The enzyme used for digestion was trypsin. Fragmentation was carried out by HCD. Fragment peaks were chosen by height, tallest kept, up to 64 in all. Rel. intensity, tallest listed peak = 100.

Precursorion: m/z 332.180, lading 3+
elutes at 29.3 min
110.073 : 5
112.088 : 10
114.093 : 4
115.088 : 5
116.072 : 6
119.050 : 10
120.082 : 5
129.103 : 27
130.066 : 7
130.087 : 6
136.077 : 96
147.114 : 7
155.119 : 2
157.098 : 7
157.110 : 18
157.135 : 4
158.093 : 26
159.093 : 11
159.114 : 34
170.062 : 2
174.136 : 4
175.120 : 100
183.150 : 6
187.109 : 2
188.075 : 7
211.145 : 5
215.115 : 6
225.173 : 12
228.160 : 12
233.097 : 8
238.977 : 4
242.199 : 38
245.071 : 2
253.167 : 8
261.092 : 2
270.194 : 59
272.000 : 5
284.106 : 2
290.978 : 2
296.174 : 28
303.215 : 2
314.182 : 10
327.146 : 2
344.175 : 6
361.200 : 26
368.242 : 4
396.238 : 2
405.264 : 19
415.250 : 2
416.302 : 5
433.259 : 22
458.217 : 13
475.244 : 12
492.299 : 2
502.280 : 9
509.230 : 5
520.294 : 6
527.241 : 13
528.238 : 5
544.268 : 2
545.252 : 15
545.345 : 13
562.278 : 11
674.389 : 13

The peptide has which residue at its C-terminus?
Arginine, written R.

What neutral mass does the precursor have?
By the relation M = (m/z − 1.00728) × 3, M is 993.518 Da.

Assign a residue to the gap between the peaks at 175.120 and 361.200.
Between the peaks lies a gap of 186.080, matching tryptophan (W), for which the residue mass is 186.079.

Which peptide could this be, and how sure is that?
RLYSNWR (confidence 0.99)

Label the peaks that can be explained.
{"imm(R-NH3)": 112.088, "imm(Y)": 136.077, "y1-H2O": 157.110, "y1-NH3": 158.093, "imm(W)": 159.093, "y1": 175.120, "a2": 242.199, "b2-NH3": 253.167, "b2": 270.194, "y2-NH3": 344.175, "y2": 361.200, "a3": 405.264, "b3-H2O": 415.250, "b3": 433.259, "y3-NH3": 458.217, "y3": 475.244, "a4": 492.299, "b4-H2O": 502.280, "b4": 520.294, "y4-H2O": 544.268, "y4-NH3": 545.252, "y4": 562.278}

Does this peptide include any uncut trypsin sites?
The count is 1, after R1.